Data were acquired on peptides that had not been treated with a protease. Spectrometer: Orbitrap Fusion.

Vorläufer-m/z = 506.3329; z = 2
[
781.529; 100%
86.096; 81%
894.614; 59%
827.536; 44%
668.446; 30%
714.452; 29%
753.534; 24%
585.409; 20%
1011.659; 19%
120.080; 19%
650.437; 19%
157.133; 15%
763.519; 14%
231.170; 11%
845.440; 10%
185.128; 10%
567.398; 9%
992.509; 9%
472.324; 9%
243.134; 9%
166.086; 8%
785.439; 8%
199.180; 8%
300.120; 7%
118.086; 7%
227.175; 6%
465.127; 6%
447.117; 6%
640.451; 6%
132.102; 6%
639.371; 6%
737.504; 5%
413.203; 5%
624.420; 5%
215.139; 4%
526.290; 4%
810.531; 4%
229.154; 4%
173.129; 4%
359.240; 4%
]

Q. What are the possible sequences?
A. ALLELLRAI
Probability: 99%

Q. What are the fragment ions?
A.
132.102 y1
359.240 y3
472.324 y4
585.409 y5
714.452 y6
827.536 y7
185.128 b2
157.133 a2
1011.659 precursor
86.096 imm L/I

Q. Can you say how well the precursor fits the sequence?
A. theoretical_mz=506.3317; error=+2.4 ppm.